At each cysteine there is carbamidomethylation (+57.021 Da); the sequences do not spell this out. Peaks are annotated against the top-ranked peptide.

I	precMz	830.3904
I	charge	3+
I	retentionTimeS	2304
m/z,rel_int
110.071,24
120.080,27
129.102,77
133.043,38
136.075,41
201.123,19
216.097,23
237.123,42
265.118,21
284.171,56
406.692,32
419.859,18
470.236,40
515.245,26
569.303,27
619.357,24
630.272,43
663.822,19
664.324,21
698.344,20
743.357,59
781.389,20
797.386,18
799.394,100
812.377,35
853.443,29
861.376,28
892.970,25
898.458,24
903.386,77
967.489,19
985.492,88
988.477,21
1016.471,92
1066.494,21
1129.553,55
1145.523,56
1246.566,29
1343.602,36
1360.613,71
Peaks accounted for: 284.171: y2 +HK; 470.236: y4 +AD; 569.303: y5 +V; 698.344: y6 +E; 799.394: y7 +T; 898.458: y8 +V; 985.492: y9 +S; 1145.523: y10 +C; 1246.566: y11 +T; 1360.613: y12 +N; 515.245: b5; 630.272: b6 +D; 743.357: b7 +I; 903.386: b8 +C; 1016.471: b9 +L; 1129.553: b10 +I; 129.102: y1-H2O; 781.389: y7-H2O; 967.489: y9-H2O; 663.822: b12-H2O(2+); 988.477: a9; 201.123: int VT; 216.097: int NT; 110.071: imm. H; 133.043: imm. C(cam); 664.324: b12-H2O(2+) 13C
What it could be:
1) KDEAADICLINTCSVTEVADHK, 99%
Elemental formula: C102H169N29O39S2 | Calculated monoisotopic mass: 2488.1574 Da | Precursor mass error: -3.2 ppm | Neutral mass: 2488.149 Da

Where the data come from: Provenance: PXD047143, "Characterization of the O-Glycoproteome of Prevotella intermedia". Biological source: Prevotella intermedia ATCC 25611 = DSM 20706. Experimental condition: strain: ATCC 25611. enzyme=trypsin. Instrument | Orbitrap Fusion Lumos.